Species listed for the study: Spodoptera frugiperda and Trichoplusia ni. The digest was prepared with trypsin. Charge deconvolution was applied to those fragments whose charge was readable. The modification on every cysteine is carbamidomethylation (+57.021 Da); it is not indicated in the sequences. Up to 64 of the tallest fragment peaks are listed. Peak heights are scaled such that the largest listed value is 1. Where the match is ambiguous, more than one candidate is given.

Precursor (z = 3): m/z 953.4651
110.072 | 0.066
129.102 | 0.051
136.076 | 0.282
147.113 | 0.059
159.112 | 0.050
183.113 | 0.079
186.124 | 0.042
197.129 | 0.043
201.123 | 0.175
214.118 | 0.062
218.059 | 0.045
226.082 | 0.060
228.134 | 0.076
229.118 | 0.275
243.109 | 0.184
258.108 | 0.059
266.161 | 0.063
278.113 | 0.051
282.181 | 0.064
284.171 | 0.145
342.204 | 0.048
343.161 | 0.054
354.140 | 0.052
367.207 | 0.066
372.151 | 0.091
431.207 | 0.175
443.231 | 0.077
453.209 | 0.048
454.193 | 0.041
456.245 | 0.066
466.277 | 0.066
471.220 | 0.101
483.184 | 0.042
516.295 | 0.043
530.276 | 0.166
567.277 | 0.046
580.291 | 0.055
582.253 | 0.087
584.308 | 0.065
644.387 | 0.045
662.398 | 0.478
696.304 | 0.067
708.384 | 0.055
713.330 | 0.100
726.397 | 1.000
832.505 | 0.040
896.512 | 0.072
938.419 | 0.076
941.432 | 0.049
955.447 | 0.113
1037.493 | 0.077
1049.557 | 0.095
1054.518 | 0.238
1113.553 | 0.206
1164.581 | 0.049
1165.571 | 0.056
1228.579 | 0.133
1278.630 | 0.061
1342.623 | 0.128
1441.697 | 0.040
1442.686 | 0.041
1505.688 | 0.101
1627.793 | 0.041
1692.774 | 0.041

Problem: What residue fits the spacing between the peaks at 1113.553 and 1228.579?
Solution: Gap 115.026: asparagine (N) with deamidation, residue mass 115.027.

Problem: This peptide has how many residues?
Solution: 25 residues long.

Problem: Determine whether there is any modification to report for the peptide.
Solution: Affirmative: deamidation on N15 and oxidation on M23.

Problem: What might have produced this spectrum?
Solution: {"IDINQEQNVISVYNN[Deamidated]GCGIPVVM[Oxidation]HK": "firm"}

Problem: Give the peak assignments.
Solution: immonium H = 110.072, y1-H2O = 129.102, immonium Y = 136.076, y1 = 147.113, int NV-CO = 186.124, int PV = 197.129, a2 = 201.123, int NV = 214.118, int GC = 218.059, int IN = 228.134, b2 = 229.118, int NQ = 243.109, int QE = 258.108, y2-H2O = 266.161, int YN = 278.113, y2 = 284.171, b3 = 342.204, int DIN = 343.161, int NQE-H2O = 354.140, y3-CH4SO = 367.207, int NQE = 372.151, y3 = 431.207, int PVVM[Oxidation] = 443.231, b4 = 456.245, y4-CH4SO = 466.277, int DINQ = 471.220, y4 = 530.276, b5-NH3 = 567.277, int PVVM[Oxidation]H = 580.291, b5 = 584.308, y6-CH4SO = 662.398, y6 = 726.397, y8-CH4SO = 832.505, b8-NH3 = 938.419, b8 = 955.447, b9-NH3 = 1037.493, y10-CH4SO = 1049.557, b9 = 1054.518, y10 = 1113.553, y11-CH4SO = 1164.581, y11 = 1228.579, y12-CH4SO = 1278.630, y12 = 1342.623, y13-CH4SO = 1441.697, y13 = 1505.688, y15-CH4SO = 1627.793

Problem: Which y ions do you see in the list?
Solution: y1, y2, y3, y4, y6, y10, y11, y12 and y13.

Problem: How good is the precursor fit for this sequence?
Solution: m/z (calc) = 953.4652; error = -0.1 ppm.

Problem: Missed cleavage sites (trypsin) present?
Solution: None were missed.